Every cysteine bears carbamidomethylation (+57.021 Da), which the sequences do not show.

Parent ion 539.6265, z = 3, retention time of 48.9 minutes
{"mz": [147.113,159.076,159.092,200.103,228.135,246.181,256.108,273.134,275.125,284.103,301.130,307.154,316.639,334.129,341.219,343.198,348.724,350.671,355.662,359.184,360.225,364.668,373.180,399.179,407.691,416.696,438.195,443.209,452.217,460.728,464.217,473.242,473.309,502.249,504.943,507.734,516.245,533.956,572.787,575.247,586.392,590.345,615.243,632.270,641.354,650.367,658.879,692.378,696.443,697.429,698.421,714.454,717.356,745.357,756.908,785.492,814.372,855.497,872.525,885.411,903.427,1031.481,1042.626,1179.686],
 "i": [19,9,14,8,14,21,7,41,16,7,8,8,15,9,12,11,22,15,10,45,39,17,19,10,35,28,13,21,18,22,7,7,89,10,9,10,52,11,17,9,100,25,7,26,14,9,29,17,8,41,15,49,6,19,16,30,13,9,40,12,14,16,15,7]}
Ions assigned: 147.113 -> y1, 159.076 -> int. SA, 159.092 -> imm W, 200.103 -> int. AQ, 228.135 -> int. LN, 246.181 -> y2, 273.134 -> a2, 275.125 -> int. HH, 284.103 -> b2-NH3, 301.130 -> b2, 316.639 -> b5(2+), 341.219 -> int. ILN, 343.198 -> y3-NH3, 360.225 -> y3, 364.668 -> b6-NH3(2+), 373.180 -> b6(2+), 407.691 -> b7-H2O(2+), 416.696 -> b7(2+), 438.195 -> b3, 443.209 -> b8-H2O(2+), 452.217 -> b8(2+), 473.309 -> y4, 507.734 -> b9-NH3(2+), 516.245 -> b9(2+), 533.956 -> prec-NH3(3+), 572.787 -> b10(2+), 575.247 -> b4, 586.392 -> y5, 590.345 -> y11(2+), 615.243 -> b5-NH3, 632.270 -> b5, 650.367 -> y12-NH3(2+), 658.879 -> y12(2+), 697.429 -> y6-NH3, 714.454 -> y6, 717.356 -> a6, 745.357 -> b6, 785.492 -> y7, 814.372 -> b7-H2O, 855.497 -> y8-NH3, 872.525 -> y8, 885.411 -> b8-H2O, 903.427 -> b8, 1031.481 -> b9, 1042.626 -> y10, 1179.686 -> y11
Hits:
  NWHHGLSAQILNVK - firm
PTMs: none
Molecular formula: C73H113N23O19
Calculated mass: 1615.8583 Da
Precursor mass error: -0.4 ppm
Share of listed intensity explained: 81%
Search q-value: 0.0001
Protein: Isoform 5 of LIM domain-binding protein 3 (Ldb3, Q9JKS4-5)
Species: Mus musculus
Measured neutral mass: 1615.858 Da

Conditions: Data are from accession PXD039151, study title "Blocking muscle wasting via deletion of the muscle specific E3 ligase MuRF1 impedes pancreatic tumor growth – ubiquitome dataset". The sample derives from Mus musculus. Recorded for this sample: material: tibialis anterior muscle (pooled); extract: diGly (K-ε-GG) ubiquitin remnant peptide enrichment. Digestion enzyme: trypsin. Precursors were fragmented using HCD; instrument: Orbitrap Fusion Lumos.